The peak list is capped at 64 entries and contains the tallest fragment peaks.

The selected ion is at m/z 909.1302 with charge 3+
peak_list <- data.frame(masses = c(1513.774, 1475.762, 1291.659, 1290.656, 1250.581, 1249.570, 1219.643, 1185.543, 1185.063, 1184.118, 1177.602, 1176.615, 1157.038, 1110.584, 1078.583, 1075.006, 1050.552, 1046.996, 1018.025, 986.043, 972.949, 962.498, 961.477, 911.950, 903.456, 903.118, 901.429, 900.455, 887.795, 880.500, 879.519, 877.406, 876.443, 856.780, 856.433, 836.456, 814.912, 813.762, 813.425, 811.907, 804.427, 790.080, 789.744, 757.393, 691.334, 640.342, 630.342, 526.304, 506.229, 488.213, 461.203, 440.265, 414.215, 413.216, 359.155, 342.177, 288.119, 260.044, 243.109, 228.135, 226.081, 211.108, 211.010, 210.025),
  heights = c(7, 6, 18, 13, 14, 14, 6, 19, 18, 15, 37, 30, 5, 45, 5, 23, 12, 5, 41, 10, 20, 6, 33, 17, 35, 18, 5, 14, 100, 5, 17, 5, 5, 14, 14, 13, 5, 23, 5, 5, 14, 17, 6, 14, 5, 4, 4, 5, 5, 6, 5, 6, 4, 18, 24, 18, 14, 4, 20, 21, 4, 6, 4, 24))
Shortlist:
1. SAEAFGKIVAERPGTNSTGPAPM(+15.99)APPR (0.85)
Modifications: oxidation on M23 | Elemental formula: C117H189N35O38S | Monoisotopic mass: 2724.3653 Da | Precursor error: +1.3 ppm | Intensity explained: 45% | Backbone bonds with an ion: 11 of 26 | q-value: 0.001 | Protein: Transcription intermediary factor 1-beta (TRIM28, Q13263) | Location: 401-427 | Protein's organism: Homo sapiens | Neutral mass: 2724.369 Da | Order taken from the database: S1-E3, G6-K7, P13-N16, S17-M23, A24-R27
Assignments: 887.795 p-CH4SO^3+; 1110.584 y_22^2+; 1018.025 y_20^2+; 903.456 p-NH3^3+; 961.477 y_19^2+; 359.155 b_4; 903.118 p-H2O^3+; 911.950 y_18^2+; 1184.118 y_23^2+; 288.119 b_3; 900.455 b_18-NH3^2+; 804.427 b_8; 1219.643 y_24^2+; 488.213 b_5-H2O; 440.265 y_4; 1078.583 y_22-CH4SO^2+; 811.907 y_16^2+; 506.229 b_5; 813.425 y_24^3+; 876.443 y_17^2+; 814.912 b_16^2+; 691.334 b_7; 630.342 b_12^2+

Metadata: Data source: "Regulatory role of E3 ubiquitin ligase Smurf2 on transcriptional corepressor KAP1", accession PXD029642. Source organism: Homo sapiens. Conditions of this sample: strain: HEK293T; material: cells; genotype: FLAG-KAP1 overexpression. The protein sample was treated with trypsin for digestion. Instrument = Q Exactive; fragmentation = HCD.